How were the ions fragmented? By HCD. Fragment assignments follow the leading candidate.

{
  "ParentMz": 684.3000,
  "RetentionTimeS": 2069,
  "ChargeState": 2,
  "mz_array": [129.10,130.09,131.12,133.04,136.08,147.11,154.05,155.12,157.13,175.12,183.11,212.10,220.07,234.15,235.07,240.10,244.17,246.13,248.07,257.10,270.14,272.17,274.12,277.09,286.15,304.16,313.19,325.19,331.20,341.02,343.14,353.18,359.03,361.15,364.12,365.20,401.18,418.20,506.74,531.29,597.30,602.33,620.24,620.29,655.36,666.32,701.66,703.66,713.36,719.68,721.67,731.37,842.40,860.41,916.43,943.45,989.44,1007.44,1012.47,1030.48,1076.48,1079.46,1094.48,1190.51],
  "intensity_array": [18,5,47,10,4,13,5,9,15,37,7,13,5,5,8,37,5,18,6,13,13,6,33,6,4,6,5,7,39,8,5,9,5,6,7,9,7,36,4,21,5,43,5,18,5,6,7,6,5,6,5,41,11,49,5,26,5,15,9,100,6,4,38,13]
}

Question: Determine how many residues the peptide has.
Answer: 11 residues.

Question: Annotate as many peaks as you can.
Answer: y1 +R = 175.12, y2 +E = 304.16, y3 +N = 418.20, y4 +I = 531.29, y5 +A = 602.33, y6 +E = 731.37, y7 +E = 860.41, y8 +M[+15.9949] = 1007.44, y9 +S = 1094.48, b2 +LC[+57.0215] = 274.12, b3 +S = 361.15, y2-H2O = 286.15, y3-NH3 = 401.18, y6-H2O = 713.36, y7-H2O = 842.40, y8-CH4SO = 943.45, y8-H2O = 989.44, y9-CH4SO = 1030.48, y9-H2O = 1076.48, y10-CH4SO = 1190.51, b3-H2O = 343.14, a2 = 246.13, int. C[+57.0215]S-CO = 220.07, int. SM[+15.9949] = 235.07, int. C[+57.0215]S = 248.07, int. M[+15.9949]E = 277.09, int. SM[+15.9949]E = 364.12, imm. C(cam) = 133.04

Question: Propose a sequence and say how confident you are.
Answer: LC[+57.0215]SM[+15.9949]EEAINER
Match confidence: 99%

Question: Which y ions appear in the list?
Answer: y1, y2, y3, y4, y5, y6, y7, y8 and y9.

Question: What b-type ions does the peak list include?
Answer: b2 and b3.